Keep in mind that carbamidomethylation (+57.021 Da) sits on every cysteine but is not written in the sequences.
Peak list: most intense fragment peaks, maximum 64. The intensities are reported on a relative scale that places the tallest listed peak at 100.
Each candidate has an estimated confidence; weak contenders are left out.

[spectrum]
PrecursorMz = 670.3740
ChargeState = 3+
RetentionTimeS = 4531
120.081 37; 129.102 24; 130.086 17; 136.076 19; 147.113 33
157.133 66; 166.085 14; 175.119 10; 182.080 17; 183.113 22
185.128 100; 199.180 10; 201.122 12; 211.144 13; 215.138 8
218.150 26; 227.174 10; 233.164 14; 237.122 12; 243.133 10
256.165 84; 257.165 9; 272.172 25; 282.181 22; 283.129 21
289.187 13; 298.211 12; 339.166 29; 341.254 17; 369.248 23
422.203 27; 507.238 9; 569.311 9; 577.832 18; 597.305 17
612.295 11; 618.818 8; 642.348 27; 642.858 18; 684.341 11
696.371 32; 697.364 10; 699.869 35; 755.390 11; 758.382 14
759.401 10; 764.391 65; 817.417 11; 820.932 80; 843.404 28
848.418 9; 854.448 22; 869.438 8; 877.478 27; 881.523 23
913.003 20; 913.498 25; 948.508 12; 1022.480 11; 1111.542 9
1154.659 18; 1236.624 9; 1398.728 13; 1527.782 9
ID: LAALLEDEGGSGRPLLQAAK, probability 0.99
Bonds covered: 11 of 19; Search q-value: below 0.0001; Protein's organism: Homo sapiens; Measured neutral mass: 2008.100 Da; Peptide ends: one end was not made by the enzyme; Residues whose order the peaks leave open: G9-Q17
Annotated peaks: 129.102 [y1-H2O]; 130.086 [y1-NH3]; 147.113 [y1]; 157.133 [a2]; 185.128 [b2]; 199.180 [int. LL-CO]; 201.122 [y2-NH3]; 211.144 [int. PL]; 215.138 [int. LE-CO]; 218.150 [y2]; 227.174 [int. LL]; 243.133 [int. LE]; 256.165 [b3]; 289.187 [y3]; 298.211 [int. ALL]; 341.254 [a4]; 369.248 [b4]; 577.832 [y12++]; 642.348 [y13++]; 699.869 [y14++]; 755.390 [y15-H2O++]; 764.391 [y15++]; 820.932 [y16++]; 877.478 [y17++]; 913.003 [y18++]; 913.498 [y18++ M+1]; 948.508 [y19++]; 1154.659 [y12]; 1398.728 [y14]; 1527.782 [y15]

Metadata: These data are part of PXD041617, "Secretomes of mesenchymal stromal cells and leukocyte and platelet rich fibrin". Sample organism: Homo sapiens. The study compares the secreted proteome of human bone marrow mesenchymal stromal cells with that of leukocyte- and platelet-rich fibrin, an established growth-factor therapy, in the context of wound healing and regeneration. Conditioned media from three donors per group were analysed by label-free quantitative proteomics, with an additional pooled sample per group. Conditioned media (48 h supplement-free culture or L-PRF), 3 kDa ultrafiltration, BCA assay, 10 µg protein trypsin digested; 0.5 µg peptides on Ultimate 3000 nano-LC with Orbitrap Exploris 480, label-free quantitation. Conditions of this sample: material: L-PRF conditioned medium; extract: conditioned medium, 3 kDa ultrafiltration. The proteins had been digested by trypsin. Note that fragmentation was by HCD.